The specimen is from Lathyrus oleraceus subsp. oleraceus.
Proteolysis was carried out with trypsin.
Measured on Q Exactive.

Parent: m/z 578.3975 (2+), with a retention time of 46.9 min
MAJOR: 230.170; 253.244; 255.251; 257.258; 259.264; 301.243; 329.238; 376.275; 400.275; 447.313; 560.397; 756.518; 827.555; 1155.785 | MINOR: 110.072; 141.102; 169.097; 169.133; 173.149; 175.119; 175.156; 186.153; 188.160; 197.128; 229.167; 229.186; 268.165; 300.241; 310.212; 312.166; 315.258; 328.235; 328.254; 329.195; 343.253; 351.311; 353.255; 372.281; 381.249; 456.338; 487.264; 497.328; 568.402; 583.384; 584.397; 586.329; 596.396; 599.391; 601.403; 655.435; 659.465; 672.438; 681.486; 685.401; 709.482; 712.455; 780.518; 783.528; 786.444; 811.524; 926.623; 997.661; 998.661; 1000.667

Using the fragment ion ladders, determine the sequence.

Precursor (2+) at m/z 578.3975: neutral mass 1154.780 Da.

y series (read from the C-terminus; start 19.018, water plus a proton):
y1 376.275: +357.257 = K(+229.16)
y2 447.313: +71.038 = A
y3 560.397: +113.084 = L/I
y4 659.465: +99.068 = V
y5 756.518: +97.053 = P
y6 827.555: +71.037 = A
MH+ exceeds the last y ion by 328.23, corresponding to V with the terminal +229.16

Here is the b series, read from the N-terminus and starting from a proton (1.007):
b1 329.238: +328.231 = V with the terminal +229.16
b2 400.275: +71.037 = A
b3 497.328: +97.053 = P
b4 596.396: +99.068 = V
b5 709.482: +113.086 = L/I
b6 780.518: +71.036 = A
MH+ less water exceeds the last b ion by 357.26, corresponding to K(+229.16)

The peptide in the match is (+229.16)-VAPVIAK(+229.16), at 1154.779 Da by calculation. The ladders do not distinguish L from I.

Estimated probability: 99%
Marked peaks:
mz,ion
376.275,y1
447.313,y2
560.397,y3
659.465,y4
756.518,y5
827.555,y6
329.238,b1
400.275,b2
497.328,b3
596.396,b4
709.482,b5
780.518,b6
301.243,a1
372.281,a2
568.402,a4
681.486,a5
1155.785,prec
268.165,internal-APV
310.212,internal-PVI
381.249,internal-APVI
230.170,tag ion